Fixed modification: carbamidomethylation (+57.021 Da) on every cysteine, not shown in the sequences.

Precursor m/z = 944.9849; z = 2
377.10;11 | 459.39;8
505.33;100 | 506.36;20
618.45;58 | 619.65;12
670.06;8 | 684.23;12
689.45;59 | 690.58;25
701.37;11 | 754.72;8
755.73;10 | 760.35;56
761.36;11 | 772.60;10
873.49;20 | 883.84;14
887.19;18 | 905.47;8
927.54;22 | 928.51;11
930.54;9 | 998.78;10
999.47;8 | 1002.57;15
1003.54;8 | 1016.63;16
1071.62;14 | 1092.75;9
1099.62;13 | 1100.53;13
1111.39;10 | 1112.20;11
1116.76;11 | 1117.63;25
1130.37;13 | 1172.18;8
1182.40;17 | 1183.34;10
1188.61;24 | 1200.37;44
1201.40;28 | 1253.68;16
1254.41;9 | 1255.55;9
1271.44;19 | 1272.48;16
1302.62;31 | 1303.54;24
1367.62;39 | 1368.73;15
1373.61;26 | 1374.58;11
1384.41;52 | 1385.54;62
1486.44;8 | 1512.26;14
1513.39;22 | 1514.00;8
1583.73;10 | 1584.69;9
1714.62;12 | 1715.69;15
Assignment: GTLMLANADELAAIQAMR
Conf.: confident, 99%
Error: +0.3 ppm; Cleavages seen: 12 of 17; Order taken from the database: G1-L5, M17-R18
Fragment assignments:
377.10;11 <y3> | 459.39;8 <?>
505.33;100 <y4> | 506.36;20 <y4 13C>
618.45;58 <y5> | 619.65;12 <?>
670.06;8 <?> | 684.23;12 <b7-NH3>
689.45;59 <y6> | 690.58;25 <y6 13C>
701.37;11 <b7> | 754.72;8 <?>
755.73;10 <?> | 760.35;56 <y7>
761.36;11 <y7 13C> | 772.60;10 <b8>
873.49;20 <y8> | 883.84;14 <?>
887.19;18 <?> | 905.47;8 <?>
927.54;22 <?> | 928.51;11 <?>
930.54;9 <?> | 998.78;10 <?>
999.47;8 <b10-NH3> | 1002.57;15 <y9>
1003.54;8 <y9 13C> | 1016.63;16 <b10>
1071.62;14 <?> | 1092.75;9 <?>
1099.62;13 <y10-H2O> | 1100.53;13 <?>
1111.39;10 <b11-H2O> | 1112.20;11 <?>
1116.76;11 <?> | 1117.63;25 <y10>
1130.37;13 <?> | 1172.18;8 <?>
1182.40;17 <?> | 1183.34;10 <?>
1188.61;24 <y11> | 1200.37;44 <b12>
1201.40;28 <b12 13C> | 1253.68;16 <b13-H2O>
1254.41;9 <?> | 1255.55;9 <?>
1271.44;19 <b13> | 1272.48;16 <b13 13C>
1302.62;31 <y12> | 1303.54;24 <y12 13C>
1367.62;39 <b14-NH3> | 1368.73;15 <b14-NH3 13C>
1373.61;26 <y13> | 1374.58;11 <y13 13C>
1384.41;52 <b14> | 1385.54;62 <?>
1486.44;8 <?> | 1512.26;14 <?>
1513.39;22 <?> | 1514.00;8 <?>
1583.73;10 <b16> | 1584.69;9 <b16 13C>
1714.62;12 <?> | 1715.69;15 <?>

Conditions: The sample was obtained from Oryza sativa. Sample details: material: undifferentiated cultured cells; extract: tryptic digest. The protease used was trypsin. Spectrometer: LTQ Orbitrap. Expect fragment mass errors of up to 0.5 m/z.